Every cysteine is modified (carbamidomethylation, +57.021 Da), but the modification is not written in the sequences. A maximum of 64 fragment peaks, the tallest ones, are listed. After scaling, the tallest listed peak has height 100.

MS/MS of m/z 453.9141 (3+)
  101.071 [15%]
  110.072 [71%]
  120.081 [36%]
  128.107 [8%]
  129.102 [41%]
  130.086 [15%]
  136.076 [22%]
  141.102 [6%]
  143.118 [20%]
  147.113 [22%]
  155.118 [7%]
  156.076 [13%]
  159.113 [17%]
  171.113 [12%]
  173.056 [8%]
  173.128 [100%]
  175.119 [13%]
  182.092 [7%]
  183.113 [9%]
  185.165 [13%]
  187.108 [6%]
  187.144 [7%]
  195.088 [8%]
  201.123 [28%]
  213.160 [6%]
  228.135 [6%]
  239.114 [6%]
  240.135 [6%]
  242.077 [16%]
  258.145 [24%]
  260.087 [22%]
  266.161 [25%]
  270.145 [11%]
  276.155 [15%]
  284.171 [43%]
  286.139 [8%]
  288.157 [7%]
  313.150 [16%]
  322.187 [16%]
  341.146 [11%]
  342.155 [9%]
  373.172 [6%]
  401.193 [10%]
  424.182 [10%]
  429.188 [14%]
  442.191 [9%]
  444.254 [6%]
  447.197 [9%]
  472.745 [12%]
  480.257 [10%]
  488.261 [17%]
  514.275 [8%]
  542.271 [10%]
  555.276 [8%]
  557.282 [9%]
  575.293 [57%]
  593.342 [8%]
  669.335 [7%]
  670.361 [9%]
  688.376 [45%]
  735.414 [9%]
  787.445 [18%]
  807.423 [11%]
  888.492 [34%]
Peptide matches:
- IGDSVTVISGFHK: 99%
Mods: none
Molecular formula: C61H98N16O19
Precursor error: +0.8 ppm
Bond coverage: 10 of 12
Source protein: Large ribosomal subunit protein uL24c (rpl24, A0T0J0)
Residues: 11-23
Organism: Phaeodactylum tricornutum
Precursor neutral mass: 1358.720 Da
Stretches of unproven order: I1-G2, G10-F11
Fragment ions: 110.072 immonium H, 120.081 immonium F, 129.102 y1-H2O, 130.086 y1-NH3, 143.118 a2, 147.113 y1, 159.113 int SV-CO, 171.113 b2, 173.056 int GD, 173.128 int VT-CO, 183.113 int VT-H2O, 185.165 int VI-CO, 187.108 int SV, 201.123 int VT, 213.160 int VI, 242.077 int GDS-H2O, 258.145 a3, 260.087 int GDS, 266.161 y2-H2O, 270.145 int SVT-H2O, 284.171 y2, 286.139 b3, 288.157 int SVT, 342.155 int GFH, 373.172 b4, 429.188 int SGFH, 488.261 y4, 555.276 b6-H2O, 557.282 y5-H2O, 575.293 y5, 670.361 y6-H2O, 688.376 y6, 787.445 y7, 888.492 y8

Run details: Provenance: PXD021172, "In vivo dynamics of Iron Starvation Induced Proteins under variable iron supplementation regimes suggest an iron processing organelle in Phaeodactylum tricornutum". Sample species: Phaeodactylum tricornutum. Experimental condition: material: cells. Digestion protease: trypsin. Which instrument? Q Exactive Plus.